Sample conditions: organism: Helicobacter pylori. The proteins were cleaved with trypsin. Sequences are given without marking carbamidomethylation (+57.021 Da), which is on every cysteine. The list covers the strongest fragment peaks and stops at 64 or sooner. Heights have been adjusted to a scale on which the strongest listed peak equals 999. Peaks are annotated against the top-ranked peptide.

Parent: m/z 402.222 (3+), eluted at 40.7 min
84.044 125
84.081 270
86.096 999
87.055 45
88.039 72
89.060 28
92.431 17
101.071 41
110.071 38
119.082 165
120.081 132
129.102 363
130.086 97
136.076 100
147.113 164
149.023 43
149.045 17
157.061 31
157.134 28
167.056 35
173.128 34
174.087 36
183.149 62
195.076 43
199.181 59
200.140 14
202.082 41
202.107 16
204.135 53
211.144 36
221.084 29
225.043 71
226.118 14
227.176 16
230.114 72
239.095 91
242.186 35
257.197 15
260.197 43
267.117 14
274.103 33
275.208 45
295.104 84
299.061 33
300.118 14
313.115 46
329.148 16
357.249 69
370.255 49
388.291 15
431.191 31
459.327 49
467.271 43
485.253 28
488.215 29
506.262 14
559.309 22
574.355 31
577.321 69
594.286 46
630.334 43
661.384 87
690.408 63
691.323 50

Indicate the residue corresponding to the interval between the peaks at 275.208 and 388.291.
A difference of 113.083 is observed; it matches leucine or isoleucine (L/I), residue mass 113.084.

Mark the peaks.
84.04 (Q-NH3 immonium), 84.08 (K-NH3 immonium), 86.10 (L/I immonium), 87.06 (N immonium), 88.04 (D immonium), 101.07 (Q immonium), 129.10 (y(1)-H2O), 130.09 (y(1)-NH3), 147.11 (y(1)), 230.11 (b(2)), 257.20 (y(2)-H2O), 274.10 (internal-SDA), 275.21 (y(2)), 388.29 (y(3)), 431.19 (b(4)), 459.33 (y(4)), 574.36 (y(5)), 661.38 (y(6))

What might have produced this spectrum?
#1 TQNSLSDALKK [0.99]

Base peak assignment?
Peak m/z 86.096 -> L/I immonium: the immonium ion of leucine or isoleucine.

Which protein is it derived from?
site-specific DNA-methyltransferase (adenine-specific) (C2842_07875, A0AAC8N3G3, Helicobacter pylori), residues 247 to 257; number of other genes with the same peptide: 7.

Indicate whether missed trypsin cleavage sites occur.
Uncut after K10; total 1.